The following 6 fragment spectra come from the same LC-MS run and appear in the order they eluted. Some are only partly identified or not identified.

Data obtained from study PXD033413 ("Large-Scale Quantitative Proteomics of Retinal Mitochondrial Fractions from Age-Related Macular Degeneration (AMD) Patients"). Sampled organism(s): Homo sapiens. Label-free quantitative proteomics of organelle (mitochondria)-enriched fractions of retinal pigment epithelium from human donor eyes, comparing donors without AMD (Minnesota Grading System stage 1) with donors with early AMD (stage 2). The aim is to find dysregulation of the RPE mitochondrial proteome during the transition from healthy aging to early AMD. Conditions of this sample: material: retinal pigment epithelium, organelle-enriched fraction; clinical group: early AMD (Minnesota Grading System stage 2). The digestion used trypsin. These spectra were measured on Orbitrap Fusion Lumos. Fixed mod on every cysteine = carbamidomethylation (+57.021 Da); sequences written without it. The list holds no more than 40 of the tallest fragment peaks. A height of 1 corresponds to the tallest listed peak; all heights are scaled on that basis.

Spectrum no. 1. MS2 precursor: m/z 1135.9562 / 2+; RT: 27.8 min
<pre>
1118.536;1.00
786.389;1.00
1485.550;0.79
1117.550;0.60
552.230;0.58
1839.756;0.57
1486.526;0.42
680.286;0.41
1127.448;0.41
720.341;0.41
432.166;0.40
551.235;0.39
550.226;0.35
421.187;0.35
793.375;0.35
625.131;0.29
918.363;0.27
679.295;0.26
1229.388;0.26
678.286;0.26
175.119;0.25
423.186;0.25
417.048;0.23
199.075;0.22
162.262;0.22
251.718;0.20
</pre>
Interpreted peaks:
175.119 y1 +R
786.389 y6
1839.756 y14
432.166 b3 +CRD
918.363 b7
1127.448 prec-NH3 2+
Proposed sequence: CRDPHHDYCEDWPEAQR
Reliability: 90%
Monoisotopic mass: 2269.9018 Da | Intensity explained: 27% | Protein: ER membrane protein complex subunit 8 (EMC8, O43402) | Protein's organism: Homo sapiens

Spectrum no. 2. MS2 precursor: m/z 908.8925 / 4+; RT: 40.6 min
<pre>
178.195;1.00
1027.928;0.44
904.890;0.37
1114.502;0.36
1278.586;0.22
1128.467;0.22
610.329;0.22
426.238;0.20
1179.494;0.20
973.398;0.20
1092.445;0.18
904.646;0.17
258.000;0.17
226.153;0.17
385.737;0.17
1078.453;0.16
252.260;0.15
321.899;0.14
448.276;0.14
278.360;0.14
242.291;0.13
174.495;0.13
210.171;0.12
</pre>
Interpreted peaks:
610.329 y5
1114.502 y10
226.153 b2 +KP
1278.586 b12
904.890 b17 2+
1027.928 b19 2+ +MD
1092.445 b20 2+ +E
904.646 prec-NH3 4+
Proposed sequence: KPGISDVTDYSDRGDSDMDEATYSSSQDHQTPK
Reliability: 60%

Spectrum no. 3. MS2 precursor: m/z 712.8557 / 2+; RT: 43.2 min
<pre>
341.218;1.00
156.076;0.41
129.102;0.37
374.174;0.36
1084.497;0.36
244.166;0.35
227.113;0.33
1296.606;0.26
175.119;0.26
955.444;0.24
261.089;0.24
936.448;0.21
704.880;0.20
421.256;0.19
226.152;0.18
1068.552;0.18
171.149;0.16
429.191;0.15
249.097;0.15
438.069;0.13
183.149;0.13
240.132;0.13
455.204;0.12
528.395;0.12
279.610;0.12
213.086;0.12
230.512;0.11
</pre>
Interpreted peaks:
244.166 y2 +PK
341.218 y3 +P
1296.606 y11
226.152 b2 +KP
955.444 b8
1084.497 b9 +E
129.102 y1-H2O
Proposed sequence: KPDEIEGWEPPK
Reliability: 90%
Monoisotopic mass: 1423.6983 Da | Intensity explained: 42% | Protein: Testis development-related protein (TDRP, Q86YL5) | Protein's organism: Homo sapiens

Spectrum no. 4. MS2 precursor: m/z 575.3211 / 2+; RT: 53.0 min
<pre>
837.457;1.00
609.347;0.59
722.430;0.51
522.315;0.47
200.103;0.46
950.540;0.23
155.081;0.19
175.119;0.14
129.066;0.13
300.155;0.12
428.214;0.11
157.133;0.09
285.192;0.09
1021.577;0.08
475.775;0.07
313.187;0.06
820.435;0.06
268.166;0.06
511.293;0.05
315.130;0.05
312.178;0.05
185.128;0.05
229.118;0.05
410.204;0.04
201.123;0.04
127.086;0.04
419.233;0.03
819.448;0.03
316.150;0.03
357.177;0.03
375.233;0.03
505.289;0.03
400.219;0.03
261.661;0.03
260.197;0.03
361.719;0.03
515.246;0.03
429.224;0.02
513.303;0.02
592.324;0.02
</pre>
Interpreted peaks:
175.119 y1 +R
312.178 y2 +H
522.315 y4 +PL
609.347 y5 +S
722.430 y6 +L
361.719 y6 2+
837.457 y7 +D
419.233 y7 2+
950.540 y8 +L
475.775 y8 2+
1021.577 y9 +A
511.293 y9 2+
129.066 b2 +GA
200.103 b3 +A
313.187 b4 +L
428.214 b5 +D
505.289 y4-NH3
592.324 y5-NH3
819.448 y7-H2O
820.435 y7-NH3
410.204 b5-H2O
285.192 a4
400.219 a5
157.133 int AL-CO
185.128 int AL
201.123 int LS
229.118 int LD
300.155 int ALD
316.150 int DLS
Proposed sequence: GAALDLSPLHR
Reliability: 99%
Monoisotopic mass: 1148.6302 Da | Intensity explained: 90% | Protein: Receptor for retinol uptake STRA6 (STRA6, Q9BX79) | Protein's organism: Homo sapiens

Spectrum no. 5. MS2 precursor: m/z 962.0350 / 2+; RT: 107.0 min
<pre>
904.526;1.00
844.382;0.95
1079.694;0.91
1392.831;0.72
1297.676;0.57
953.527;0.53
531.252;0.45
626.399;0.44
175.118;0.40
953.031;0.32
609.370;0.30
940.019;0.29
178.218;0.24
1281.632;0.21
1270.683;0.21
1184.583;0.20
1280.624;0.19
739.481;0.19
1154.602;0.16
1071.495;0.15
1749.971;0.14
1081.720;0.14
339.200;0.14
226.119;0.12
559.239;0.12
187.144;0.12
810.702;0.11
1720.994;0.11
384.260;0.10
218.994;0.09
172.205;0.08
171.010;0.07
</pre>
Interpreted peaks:
175.118 y1 +R
626.399 y5
739.481 y6 +I
1079.694 y9 +NIL
1392.831 y12 +PTD
904.526 y16 2+
531.252 b5
844.382 b8 +PTD
1071.495 b10 +NI
1184.583 b11 +L
1297.676 b12 +I
384.260 y3-NH3
609.370 y5-NH3
953.031 prec-H2O 2+
953.527 prec-NH3 2+
226.119 int PQ
339.200 int IPQ
Proposed sequence: DATSRPTDNILIPQLIR
Reliability: 90%
Monoisotopic mass: 1922.0585 Da | Intensity explained: 77% | Protein: Translocation protein SEC63 homolog (SEC63, Q9UGP8) | Protein's organism: Homo sapiens

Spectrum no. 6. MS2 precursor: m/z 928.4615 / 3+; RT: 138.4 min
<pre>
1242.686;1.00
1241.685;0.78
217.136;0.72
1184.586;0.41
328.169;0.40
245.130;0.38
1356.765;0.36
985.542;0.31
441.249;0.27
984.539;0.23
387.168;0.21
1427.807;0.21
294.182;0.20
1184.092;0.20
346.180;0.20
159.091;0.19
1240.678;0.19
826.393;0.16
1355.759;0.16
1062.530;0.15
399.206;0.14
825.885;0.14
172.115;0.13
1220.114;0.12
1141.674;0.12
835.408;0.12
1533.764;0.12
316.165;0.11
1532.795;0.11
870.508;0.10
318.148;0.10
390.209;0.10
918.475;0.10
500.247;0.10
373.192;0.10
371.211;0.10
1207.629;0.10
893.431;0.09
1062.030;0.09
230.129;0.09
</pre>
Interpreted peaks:
294.182 y2 +FK
441.249 y3 +F
835.408 y14 2+
1062.030 y19 2+
1184.092 y21 2+ +PF
245.130 b2 +ML
346.180 b3 +T
826.393 y14-H2O 2+
328.169 b3-H2O
399.206 b4-H2O
217.136 a2
316.165 int APF
1062.530 y19 2+ isotope
1184.586 y21 2+ isotope
Proposed sequence: MLTAPFAGPIDHGSLTVQDDYIFFK
Reliability: 90%
Monoisotopic mass: 2782.3676 Da | Intensity explained: 40% | Protein: VPS10 domain-containing receptor SorCS2 (SORCS2, Q96PQ0) | Protein's organism: Homo sapiens